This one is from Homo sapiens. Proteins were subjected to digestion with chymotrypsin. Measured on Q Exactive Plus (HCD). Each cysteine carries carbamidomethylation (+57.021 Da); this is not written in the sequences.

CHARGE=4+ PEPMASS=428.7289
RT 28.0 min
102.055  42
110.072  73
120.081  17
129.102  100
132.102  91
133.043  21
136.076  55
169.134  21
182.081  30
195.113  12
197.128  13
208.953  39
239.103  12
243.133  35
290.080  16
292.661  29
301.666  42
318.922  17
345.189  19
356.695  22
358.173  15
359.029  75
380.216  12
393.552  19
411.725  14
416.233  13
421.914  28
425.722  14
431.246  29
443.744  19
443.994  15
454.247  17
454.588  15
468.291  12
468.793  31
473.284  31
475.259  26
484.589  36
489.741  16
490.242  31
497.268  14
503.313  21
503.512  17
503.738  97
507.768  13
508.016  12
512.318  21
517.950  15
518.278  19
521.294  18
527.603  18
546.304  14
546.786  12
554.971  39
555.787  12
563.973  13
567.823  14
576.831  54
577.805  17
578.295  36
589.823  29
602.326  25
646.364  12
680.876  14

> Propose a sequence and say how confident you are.
  RTSKEPVSRHLCEL: 99%

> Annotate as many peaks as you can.
102.055,E immonium
110.072,H immonium
132.102,y1
133.043,C(cam) immonium
243.133,y2-H2O
292.661,b5-H2O 2+
301.666,b5 2+
345.189,b3
393.552,b10 3+
431.246,b11 3+
473.284,b4
484.589,b12 3+
521.294,b9 2+
527.603,b13 3+
546.786,y9-H2O 2+
555.787,y9 2+
589.823,b10 2+
602.326,b5
646.364,b11 2+

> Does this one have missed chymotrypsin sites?
The number of missed sites is 1: after L11.